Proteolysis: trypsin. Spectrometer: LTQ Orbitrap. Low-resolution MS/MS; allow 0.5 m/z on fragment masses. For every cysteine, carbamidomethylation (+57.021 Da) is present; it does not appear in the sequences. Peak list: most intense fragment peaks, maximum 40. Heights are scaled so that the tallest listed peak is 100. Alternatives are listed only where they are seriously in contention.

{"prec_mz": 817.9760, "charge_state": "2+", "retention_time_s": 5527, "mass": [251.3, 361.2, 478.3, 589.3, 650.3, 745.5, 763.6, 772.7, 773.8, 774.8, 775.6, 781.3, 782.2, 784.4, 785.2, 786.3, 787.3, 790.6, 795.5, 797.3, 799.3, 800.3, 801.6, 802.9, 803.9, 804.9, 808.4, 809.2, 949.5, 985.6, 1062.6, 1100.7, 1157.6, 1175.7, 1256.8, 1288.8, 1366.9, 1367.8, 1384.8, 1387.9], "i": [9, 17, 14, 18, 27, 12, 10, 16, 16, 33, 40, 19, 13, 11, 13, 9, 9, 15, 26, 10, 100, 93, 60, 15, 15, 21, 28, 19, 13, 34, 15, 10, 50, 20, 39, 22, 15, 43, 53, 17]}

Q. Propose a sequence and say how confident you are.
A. HIQVGDGLEILIVTK [0.99]

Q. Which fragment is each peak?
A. y9 = 985.6, y10 +D = 1100.7, y11 +G = 1157.6, y12 +V = 1256.8, y13 +Q = 1384.8, b2 +HI = 251.3, b4 +QV = 478.3, b6 +GD = 650.3, b9 +GLE = 949.5, b10 +I = 1062.6, b11 +L = 1175.7, b12 +I = 1288.8, b13 +V = 1387.9, y13-18 = 1366.9, y13-17 = 1367.8, b3-18 = 361.2

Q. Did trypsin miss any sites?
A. Zero missed sites.

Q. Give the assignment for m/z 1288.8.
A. m/z 1288.8 is assigned as b12, that is, the first 12 residues (HIQVGDGLEILI), charge 1+.

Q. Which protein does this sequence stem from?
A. Proteasome subunit beta type-6 (PRE7, P23724), residues 214 to 228.